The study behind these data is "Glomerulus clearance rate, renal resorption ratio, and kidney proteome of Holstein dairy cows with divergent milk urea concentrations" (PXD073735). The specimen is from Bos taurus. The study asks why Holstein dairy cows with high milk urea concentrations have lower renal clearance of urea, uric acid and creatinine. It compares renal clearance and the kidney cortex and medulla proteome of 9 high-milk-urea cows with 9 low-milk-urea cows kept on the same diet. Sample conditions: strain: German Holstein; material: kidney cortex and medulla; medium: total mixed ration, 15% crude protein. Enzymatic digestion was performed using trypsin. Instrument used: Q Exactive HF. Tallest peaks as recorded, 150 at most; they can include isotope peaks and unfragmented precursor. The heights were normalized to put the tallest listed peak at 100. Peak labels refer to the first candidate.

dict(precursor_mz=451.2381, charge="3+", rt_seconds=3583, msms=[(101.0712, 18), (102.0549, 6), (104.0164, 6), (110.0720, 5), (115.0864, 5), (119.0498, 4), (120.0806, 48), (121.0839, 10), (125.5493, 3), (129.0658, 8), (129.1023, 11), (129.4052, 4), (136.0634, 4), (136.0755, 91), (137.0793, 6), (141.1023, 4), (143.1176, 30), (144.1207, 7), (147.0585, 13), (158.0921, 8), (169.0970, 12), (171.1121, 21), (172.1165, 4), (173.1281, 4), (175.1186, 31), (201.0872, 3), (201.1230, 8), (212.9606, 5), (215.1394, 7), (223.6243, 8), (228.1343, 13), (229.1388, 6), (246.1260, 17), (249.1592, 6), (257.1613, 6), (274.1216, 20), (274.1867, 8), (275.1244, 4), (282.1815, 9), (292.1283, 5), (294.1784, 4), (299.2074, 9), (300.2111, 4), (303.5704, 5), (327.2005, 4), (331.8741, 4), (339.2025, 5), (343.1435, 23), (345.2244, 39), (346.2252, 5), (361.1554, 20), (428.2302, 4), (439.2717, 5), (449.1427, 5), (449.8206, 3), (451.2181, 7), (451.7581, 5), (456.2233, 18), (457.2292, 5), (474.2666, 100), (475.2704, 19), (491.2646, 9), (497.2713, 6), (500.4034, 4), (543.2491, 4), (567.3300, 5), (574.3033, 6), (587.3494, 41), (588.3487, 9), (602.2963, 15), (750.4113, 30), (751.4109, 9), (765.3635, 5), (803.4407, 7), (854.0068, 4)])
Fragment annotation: 175.12 (y1 +R), 274.19 (y2 +V), 345.22 (y3 +A), 474.27 (y4 +E), 587.35 (y5 +L), 294.18 (y5²⁺), 750.41 (y6 +Y), 274.12 (b2 +C(pam)V), 361.16 (b3 +S), 602.30 (b5 +IQ), 765.36 (b6 +Y), 158.09 (y1-NH3), 257.16 (y2-NH3), 343.14 (b3-H2O), 456.22 (b4-H2O), 147.06 (a1), 246.13 (a2), 574.30 (a5), 143.12 (int(AV-CO)), 171.11 (int(AV)), 173.13 (int(SI-CO)), 201.09 (int(EA)), 201.12 (int(SI)), 292.13 (int(QY)), 101.07 (imm Q), 102.05 (imm E), 136.08 (imm Y), 137.08 (imm Y iso1), 144.12 (int(AV-CO) iso1), 172.12 (int(AV) iso1), 275.12 (b2 iso1), 346.23 (y3 iso1), 457.23 (b4-H2O iso1), 475.27 (y4 iso1), 588.35 (y5 iso1), 751.41 (y6 iso1)
Rank 1: C(pam)VSIQYLEAVR
Estimated confidence: high
Chemical formula: C59H98N16O18S
Calculated monoisotopic mass: 1350.6966 Da
Matched intensity: 70%
Taxon: Bos taurus
Observed mass: 1350.692 Da
Residues whose order the peaks leave open: C1-V2, I4-Q5